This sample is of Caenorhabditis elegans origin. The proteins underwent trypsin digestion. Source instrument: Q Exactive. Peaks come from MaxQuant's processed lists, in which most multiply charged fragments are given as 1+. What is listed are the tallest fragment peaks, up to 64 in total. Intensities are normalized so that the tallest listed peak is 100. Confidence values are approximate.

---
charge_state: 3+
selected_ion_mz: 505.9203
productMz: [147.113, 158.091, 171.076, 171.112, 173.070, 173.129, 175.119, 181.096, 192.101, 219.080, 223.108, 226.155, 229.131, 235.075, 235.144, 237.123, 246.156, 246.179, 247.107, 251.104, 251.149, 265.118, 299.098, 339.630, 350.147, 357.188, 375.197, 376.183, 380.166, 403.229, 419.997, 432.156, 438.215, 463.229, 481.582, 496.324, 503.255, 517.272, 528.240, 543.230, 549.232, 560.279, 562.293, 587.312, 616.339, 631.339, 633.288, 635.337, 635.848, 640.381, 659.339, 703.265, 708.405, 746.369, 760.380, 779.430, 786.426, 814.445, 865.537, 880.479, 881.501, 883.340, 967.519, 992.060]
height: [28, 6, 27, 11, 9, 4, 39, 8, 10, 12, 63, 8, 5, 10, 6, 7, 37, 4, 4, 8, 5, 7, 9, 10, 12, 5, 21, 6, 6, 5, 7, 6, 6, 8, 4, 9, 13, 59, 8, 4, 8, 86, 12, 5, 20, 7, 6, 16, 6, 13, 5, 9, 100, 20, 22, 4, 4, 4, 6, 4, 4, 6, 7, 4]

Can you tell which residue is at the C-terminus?
K = lysine.

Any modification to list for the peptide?
Yes, oxidation on M1.

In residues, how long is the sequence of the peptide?
15 residues long.

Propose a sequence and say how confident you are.
M[+15.9949]SGSAVSTAPDHLVK
Estimated probability: 99%
Lower-ranked matches: none close

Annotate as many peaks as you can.
| m/z | ion |
|---|---|
| 147.113 | y1 |
| 246.179 | y2 |
| 496.324 | y4 |
| 708.405 | y6 |
| 779.430 | y7 |
| 880.479 | y8 |
| 967.519 | y9 |
| 235.075 | b2 |
| 549.232 | b6 |
| 171.076 | b2-CH4SO |
| 432.156 | b5-H2O |
| 350.147 | int(PDH) |
| 463.229 | int(PDHL) |
| 562.293 | int(PDHLV) |